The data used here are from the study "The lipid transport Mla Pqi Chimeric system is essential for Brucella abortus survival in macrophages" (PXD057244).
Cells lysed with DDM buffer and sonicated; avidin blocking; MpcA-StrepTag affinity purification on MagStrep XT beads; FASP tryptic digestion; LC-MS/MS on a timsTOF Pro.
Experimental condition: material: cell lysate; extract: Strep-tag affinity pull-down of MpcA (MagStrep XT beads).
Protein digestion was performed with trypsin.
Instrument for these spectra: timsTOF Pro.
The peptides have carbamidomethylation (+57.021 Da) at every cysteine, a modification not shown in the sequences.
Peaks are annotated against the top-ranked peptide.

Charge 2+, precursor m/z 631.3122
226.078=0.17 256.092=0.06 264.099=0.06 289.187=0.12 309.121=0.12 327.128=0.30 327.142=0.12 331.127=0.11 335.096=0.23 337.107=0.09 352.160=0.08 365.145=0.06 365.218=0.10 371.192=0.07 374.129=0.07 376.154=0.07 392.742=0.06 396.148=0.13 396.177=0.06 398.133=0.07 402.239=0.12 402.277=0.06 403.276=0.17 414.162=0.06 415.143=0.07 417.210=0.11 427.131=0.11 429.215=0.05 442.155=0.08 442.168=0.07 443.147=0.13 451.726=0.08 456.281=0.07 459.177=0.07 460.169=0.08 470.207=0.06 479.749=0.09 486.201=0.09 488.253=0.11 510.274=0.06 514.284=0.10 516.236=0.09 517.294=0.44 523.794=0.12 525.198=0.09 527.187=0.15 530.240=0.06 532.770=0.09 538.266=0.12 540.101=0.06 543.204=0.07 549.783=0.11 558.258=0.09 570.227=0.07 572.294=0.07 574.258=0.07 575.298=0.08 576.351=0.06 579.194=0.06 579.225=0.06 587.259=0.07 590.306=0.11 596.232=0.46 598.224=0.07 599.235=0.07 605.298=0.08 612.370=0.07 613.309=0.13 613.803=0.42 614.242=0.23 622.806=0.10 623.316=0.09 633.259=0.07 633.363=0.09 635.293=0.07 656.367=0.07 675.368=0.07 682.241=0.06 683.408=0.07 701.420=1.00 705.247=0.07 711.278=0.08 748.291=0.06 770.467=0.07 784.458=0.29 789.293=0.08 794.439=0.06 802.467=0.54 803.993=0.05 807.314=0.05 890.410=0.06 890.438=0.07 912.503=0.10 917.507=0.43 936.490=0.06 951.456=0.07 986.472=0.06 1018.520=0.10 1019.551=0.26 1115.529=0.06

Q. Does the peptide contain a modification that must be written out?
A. No, nothing to report.

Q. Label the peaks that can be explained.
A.
289.19	y3 +AAK
402.28	y4 +I
517.29	y5 +D
701.42	y7 +AI
802.47	y8 +T
917.51	y9 +D
460.17	b4
1115.53	b11
612.37	y6-H2O
683.41	y7-H2O
784.46	y8-H2O
226.08	b2-H2O
327.13	b3-H2O
442.16	b4-H2O
443.15	b4-NH3
543.20	b5-H2O
614.24	b6-H2O
622.81	precursor-NH3++
331.13	int. NTD
371.19	int. DIAA

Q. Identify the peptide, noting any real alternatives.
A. {"ENTDTAIDIAAK": "90%"}

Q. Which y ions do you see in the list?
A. y3, y4, y5, y7, y8 and y9.